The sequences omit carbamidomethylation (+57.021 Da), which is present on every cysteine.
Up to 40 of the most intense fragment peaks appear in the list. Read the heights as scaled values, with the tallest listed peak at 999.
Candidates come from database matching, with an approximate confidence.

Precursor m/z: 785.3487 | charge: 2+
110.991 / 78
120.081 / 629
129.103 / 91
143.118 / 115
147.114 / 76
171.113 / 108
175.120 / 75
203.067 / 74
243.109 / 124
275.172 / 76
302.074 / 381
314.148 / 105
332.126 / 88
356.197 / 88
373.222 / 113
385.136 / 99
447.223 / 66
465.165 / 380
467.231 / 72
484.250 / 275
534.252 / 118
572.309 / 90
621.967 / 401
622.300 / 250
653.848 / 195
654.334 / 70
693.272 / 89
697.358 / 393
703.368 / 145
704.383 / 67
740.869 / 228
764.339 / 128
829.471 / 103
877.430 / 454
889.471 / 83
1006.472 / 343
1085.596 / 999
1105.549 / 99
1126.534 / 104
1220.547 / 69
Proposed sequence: DSFDVELTESGDQK - confident, 99%
Modifications: none | Chemical formula: C65H100N16O29 | Calculated mass: 1568.6842 Da | Error: -0.9 ppm | Intensity explained: 36% | Cleavages seen: 9 of 13 | Residues whose order the peaks leave open: D1-S2, F3-D4, T8-E9, G11-D12
Interpreted peaks: 120.081 -> F immonium | 129.103 -> y1-18 | 147.114 -> y1 | 203.067 -> b2 | 275.172 -> y2 | 332.126 -> b3-18 | 447.223 -> y4 | 465.165 -> b4 | 534.252 -> y5 | 693.272 -> b6 | 764.339 -> y7 | 877.430 -> y8 | 1006.472 -> y9 | 1105.549 -> y10

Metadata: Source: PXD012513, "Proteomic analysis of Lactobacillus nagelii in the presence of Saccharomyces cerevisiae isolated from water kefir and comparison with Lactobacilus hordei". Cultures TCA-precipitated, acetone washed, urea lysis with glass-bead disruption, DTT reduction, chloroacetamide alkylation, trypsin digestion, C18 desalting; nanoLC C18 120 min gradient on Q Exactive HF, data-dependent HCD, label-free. The sample: organism: Liquorilactobacillus hordei; strain: TMW 1.1822; material: whole culture cells; treatment: none (single culture); time: 10 hour; medium: water kefir medium. Cleavage enzyme: trypsin. Setup: Q Exactive HF, HCD.